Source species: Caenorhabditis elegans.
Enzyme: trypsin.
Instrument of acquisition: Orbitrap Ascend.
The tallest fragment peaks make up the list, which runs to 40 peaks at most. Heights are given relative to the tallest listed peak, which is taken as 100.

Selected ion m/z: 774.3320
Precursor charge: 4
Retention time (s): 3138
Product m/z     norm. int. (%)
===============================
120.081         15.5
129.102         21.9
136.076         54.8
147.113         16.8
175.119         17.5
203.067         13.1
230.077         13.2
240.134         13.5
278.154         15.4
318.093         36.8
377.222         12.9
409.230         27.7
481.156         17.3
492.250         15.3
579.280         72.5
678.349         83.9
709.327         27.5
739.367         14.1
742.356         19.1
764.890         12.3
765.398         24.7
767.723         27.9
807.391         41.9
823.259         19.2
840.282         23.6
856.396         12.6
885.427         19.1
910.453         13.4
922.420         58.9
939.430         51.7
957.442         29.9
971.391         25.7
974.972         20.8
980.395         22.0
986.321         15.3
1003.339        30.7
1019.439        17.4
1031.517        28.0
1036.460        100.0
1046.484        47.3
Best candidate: SDDYMNNYPGDRPADFTVNDEVSDVMK [0.99]
Chemical formula: C130H192N34O50S2; Precursor mass error: +0.7 ppm; Matched intensity: 69%; Protein match: Condensin complex subunit dpy-26 (dpy-26, G5EGE9); Location: 583-609; Measured neutral mass: 3093.299 Da
Explained peaks: 1036.460 y9; 678.349 y6; 579.280 y5; 922.420 y8; 136.076 Imm-Y; 1046.484 y19²⁺; 807.391 y7; 318.093 b3; 1003.339 b8; 971.391 b17-H2O²⁺; 840.282 b7; 980.395 b17²⁺; 129.102 y1-H2O; 823.259 b7-NH3; 1019.439 y9-NH3; 481.156 b4; 147.113 y1; 120.081 Imm-F; 278.154 y2; 986.321 b8-NH3; 492.250 y4; 230.077 int. ND; 203.067 b2; 377.222 y3